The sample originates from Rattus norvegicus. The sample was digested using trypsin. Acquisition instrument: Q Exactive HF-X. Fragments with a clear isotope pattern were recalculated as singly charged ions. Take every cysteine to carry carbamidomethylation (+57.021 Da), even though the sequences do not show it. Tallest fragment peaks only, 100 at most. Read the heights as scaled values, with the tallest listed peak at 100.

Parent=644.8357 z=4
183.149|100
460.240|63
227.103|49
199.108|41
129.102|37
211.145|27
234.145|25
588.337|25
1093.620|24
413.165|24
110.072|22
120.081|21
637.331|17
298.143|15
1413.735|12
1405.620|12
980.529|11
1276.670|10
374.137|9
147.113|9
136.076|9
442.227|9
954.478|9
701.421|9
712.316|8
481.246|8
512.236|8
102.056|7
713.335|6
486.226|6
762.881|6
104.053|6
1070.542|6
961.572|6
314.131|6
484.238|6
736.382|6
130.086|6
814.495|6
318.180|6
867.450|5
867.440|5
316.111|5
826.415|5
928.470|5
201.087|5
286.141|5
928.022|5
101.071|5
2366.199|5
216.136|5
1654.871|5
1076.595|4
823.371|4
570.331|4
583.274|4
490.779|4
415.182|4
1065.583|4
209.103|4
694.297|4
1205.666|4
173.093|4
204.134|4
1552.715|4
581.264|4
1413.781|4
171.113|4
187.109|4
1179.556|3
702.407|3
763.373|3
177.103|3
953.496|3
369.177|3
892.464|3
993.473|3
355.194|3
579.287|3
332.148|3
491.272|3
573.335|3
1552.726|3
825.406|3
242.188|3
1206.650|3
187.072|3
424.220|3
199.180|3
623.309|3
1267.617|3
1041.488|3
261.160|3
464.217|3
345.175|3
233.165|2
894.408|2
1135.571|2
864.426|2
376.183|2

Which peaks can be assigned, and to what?
101.07 immonium Q
102.06 immonium E
110.07 immonium H
120.08 immonium F
129.10 y1-H2O
130.09 y1-NH3
147.11 y1
171.11 int. VA
173.09 y3-H2O(2+)
183.15 a2
187.07 int. AD
199.11 int. PE-CO
201.09 int. EA
209.10 int. HA
211.15 b2
216.14 y2-H2O
227.10 int. PE
233.17 int. FL-CO
234.15 y2
242.19 int. IK
261.16 int. FL
286.14 int. ADV
345.18 y3-H2O
376.18 int. DFL
413.17 int. PEAD
415.18 int. EADV
442.23 y4-H2O
460.24 y4
512.24 int. PEADV
570.33 y5-H2O
583.27 int. PEADVA
588.34 y5
623.31 b6
701.42 y6
762.88 y13-NH3(2+)
814.50 y7
892.46 y15(2+)
961.57 y8
1070.54 y19(2+)
1076.60 y9
1276.67 y11
1413.74 y12
1654.87 y14
2366.20 y21

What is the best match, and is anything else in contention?
  PLPEADVAEIQHAEDFLIKPESK - 0.95

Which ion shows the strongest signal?
Assignment for m/z 183.149: a2, i.e. the first 2 residues (PL), charge 1+, minus CO.

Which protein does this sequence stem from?
H/ACA ribonucleoprotein complex subunit DKC1 (Dkc1, P40615), residues 22 to 44.

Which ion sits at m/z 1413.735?
mz=1413.735; ion=y12; description=the last 12 residues (HAEDFLIKPESK), charge 1+

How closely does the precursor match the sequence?
The mass error is -1.3 ppm, as the calculated m/z is 644.8365.